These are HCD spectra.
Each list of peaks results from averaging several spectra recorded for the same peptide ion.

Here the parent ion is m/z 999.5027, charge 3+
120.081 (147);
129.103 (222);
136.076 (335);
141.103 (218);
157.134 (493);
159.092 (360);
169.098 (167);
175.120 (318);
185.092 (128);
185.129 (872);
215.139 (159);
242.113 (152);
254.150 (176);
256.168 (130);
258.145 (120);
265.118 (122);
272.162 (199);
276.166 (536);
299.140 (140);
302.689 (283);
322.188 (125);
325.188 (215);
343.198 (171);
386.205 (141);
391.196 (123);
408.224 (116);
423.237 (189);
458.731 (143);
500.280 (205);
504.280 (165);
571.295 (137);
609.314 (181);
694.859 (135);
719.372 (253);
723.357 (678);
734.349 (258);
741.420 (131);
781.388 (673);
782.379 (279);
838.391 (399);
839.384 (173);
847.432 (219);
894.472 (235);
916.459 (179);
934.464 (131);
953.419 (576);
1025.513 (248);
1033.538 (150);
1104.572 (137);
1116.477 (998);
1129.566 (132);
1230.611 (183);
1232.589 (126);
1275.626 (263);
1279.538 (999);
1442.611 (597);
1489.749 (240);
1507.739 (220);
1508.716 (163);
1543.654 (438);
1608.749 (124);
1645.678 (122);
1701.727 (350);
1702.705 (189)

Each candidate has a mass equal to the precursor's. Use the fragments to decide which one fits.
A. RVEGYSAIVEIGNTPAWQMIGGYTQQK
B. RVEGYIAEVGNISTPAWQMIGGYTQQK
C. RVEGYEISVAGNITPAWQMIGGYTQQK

Option C, RVEGYEISVAGNITPAWQMIGGYTQQK.

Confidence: 0.99
Labelled peaks: y4 504.280; y7 781.388; y7 2+ 391.196; y8 894.472; y9 1025.513; y13 1507.739; b6 734.349; b7 847.432; b8 934.464; b9 1033.538; b10 1104.572; b12 1275.626; b13 2+ 694.859; b14 1489.749; y1-H2O 129.103; y2-NH3 258.145; y3-NH3 386.205; b2-NH3 2+ 120.081; b8-H2O 916.459; b8-H2O 2+ 458.731; Imm-Y 136.076; Imm-W 159.092; y7 isotope 782.379